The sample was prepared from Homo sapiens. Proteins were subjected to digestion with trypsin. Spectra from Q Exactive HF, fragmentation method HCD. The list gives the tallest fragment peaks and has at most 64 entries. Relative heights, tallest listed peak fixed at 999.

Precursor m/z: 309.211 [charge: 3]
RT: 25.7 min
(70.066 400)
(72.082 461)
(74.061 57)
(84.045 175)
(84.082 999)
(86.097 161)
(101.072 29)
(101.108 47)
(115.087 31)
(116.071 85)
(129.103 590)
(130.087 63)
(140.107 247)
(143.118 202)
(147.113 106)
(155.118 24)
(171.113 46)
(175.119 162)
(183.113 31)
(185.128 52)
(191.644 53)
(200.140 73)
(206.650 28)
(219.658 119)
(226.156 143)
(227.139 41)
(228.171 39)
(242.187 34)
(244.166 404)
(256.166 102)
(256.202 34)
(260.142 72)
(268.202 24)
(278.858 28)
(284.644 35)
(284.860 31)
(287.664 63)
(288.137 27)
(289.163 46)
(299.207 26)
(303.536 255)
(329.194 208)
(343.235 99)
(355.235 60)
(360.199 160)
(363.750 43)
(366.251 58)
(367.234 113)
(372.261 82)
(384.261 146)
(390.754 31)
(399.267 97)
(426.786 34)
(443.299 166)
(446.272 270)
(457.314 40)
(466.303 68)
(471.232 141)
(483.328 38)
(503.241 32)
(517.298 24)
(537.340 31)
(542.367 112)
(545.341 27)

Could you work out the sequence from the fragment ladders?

The 3+ precursor at m/z 309.211 corresponds to a neutral mass of 924.611 Da.

Stepping through the y ions from the C-terminus, beginning from water plus a proton (19.018):
y1 147.113: +128.095 = K
y2 244.166: +97.053 = P
y3 372.261: +128.095 = K
y4 443.299: +71.038 = A
y5 542.367: +99.068 = V
From the last y ion to the intact peptide (MH+): 383.25 = an unresolved gap

b ions: N-terminus first, starting mass one proton (1.007):
b2 200.140: +199.133 = possibly A + K (order not shown)
b? 384.261: +184.121 = possibly A + L/I (order not shown)
b? 483.328: +99.067 = V

What the steps support is {199.133}{184.121}VAKPK; they leave the rest open.

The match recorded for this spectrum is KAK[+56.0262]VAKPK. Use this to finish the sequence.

The gap of 199.133 is KA, calculated 199.132.
The gap of 184.121 is K[+56.0262], calculated 184.121.
Calculated mass 924.612 Da; observed 924.611 Da.

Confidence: strong
Fragment matches:
immonium P 70.066
immonium V 72.082
y1 2+ 74.061
immonium K-NH3 84.082
a1 101.108
y1-H2O 129.103
y1-NH3 130.087
y1 147.113
b2-NH3 183.113
b2 200.140
y2-H2O 226.156
y2-NH3 227.139
y2 244.166
internal VAK 299.207
prec-NH3 3+ 303.536
y3-NH3 355.235
y6 2+ 363.750
b3-H2O 366.251
b3-NH3 367.234
y3 372.261
b3 384.261
y7-NH3 2+ 390.754
y7 2+ 399.267
y4 443.299
b4-NH3 466.303
b4 483.328
b5-NH3 537.340
y5 542.367